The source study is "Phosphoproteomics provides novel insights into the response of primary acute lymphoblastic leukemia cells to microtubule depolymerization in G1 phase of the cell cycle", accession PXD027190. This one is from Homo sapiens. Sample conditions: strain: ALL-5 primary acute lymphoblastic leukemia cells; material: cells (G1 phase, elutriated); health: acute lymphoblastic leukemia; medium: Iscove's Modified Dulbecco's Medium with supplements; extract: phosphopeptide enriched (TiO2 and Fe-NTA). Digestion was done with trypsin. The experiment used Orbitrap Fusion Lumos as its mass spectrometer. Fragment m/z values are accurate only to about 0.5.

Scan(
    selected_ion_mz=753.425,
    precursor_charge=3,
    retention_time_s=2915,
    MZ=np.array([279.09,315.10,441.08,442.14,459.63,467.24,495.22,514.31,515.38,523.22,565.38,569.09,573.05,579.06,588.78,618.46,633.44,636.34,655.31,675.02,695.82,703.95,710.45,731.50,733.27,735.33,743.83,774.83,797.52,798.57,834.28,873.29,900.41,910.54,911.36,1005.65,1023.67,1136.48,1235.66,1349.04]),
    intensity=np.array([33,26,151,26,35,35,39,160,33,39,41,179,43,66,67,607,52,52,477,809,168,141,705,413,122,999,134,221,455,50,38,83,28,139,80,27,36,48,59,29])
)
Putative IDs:
- [+229.1629]-LLGS[+79.9663]LDEVVLLSPVPELR (very likely, 90%)
Modifications: a TMT 6/10/11-plex tag on the N-terminus and phosphorylation on S4; Chemical formula: C97[13C]4H174N22[15N]O32P; Backbone bonds with an ion: 7 of 17; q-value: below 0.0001; Neutral mass: 2257.253 Da; Order taken from the database: L1-L5, D6-V8, P13-V14, P15-R18
Peak identities: y4 = 514.31, y4 M+1 = 515.38, b8++ or b9-H3PO4++ = 569.09, b9++ = 618.46, b10++ = 675.02, y6 = 710.45, b11++ = 731.50, y13++ = 733.27, b12++ or b13-H3PO4++ = 774.83, y7 = 797.52, y7 M+1 = 798.57, b14++ or y15++ = 873.29, y8 = 910.54, y8 M+1 = 911.36, y9-H2O = 1005.65, y9 = 1023.67, b8 = 1136.48, b9 = 1235.66